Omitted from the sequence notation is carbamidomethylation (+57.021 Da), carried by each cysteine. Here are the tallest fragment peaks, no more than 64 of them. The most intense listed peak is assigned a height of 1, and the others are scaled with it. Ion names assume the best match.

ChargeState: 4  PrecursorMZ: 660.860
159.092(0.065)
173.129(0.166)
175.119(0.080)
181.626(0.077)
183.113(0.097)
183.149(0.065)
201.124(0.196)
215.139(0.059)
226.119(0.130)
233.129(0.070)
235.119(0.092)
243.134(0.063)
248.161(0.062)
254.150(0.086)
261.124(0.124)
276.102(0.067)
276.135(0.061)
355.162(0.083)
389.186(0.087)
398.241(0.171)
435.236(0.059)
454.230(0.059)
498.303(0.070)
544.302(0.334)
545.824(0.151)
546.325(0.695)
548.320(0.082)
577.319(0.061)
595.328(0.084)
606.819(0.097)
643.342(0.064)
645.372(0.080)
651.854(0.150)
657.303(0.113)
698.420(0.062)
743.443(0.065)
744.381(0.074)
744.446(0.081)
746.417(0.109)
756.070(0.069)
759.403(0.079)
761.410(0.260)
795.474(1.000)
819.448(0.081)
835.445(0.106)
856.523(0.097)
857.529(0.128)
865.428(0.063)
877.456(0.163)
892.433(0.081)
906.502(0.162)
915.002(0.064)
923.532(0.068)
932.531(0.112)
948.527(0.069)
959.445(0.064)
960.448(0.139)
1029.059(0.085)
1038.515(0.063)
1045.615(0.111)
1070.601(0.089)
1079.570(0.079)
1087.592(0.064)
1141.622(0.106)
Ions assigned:
mz,ion
248.16,y2
498.30,y4
698.42,y6
795.47,y7
398.24,y7 2+
923.53,y8
1070.60,y9
915.00,y16 2+
1029.06,y18 2+
761.41,y20 3+
201.12,b2
906.50,y8-NH3
183.11,b2-H2O
254.15,b3-H2O
173.13,a2
355.16,internal PQE
435.24,internal PSLH
454.23,internal PQEV
548.32,internal PSLHI
Top hit: LSASPQEVGKPYLEAFQPSLHITK (90%)
Theoretical neutral mass: 2639.3959 Da | Residues whose order the peaks leave open: L1-S2, A3-S4, P5-Q6, E7-V8, G9-A15, S19-L20, H21-I22, T23-K24
Probable co-eluting peptide: FSPLMTAAGLGTR/2 at m/z 661.35, with y1 175.12, y7 645.37, y8 746.42, y9 877.46, y11 1087.59

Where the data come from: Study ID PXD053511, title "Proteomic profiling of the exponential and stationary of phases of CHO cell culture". Sample species: Cricetulus griseus. Experimental condition: strain: CHO-K1GS (non-antibody producing); material: cell pellet; medium: CD FortiCHO with 4 mM L-glutamine; treatment: cycloheximide before harvest; dose: 100 µg/ml for 5 min; time: 96 h (exponential phase). The digest was prepared with trypsin. Instrument: Orbitrap Eclipse (fragmentation by HCD).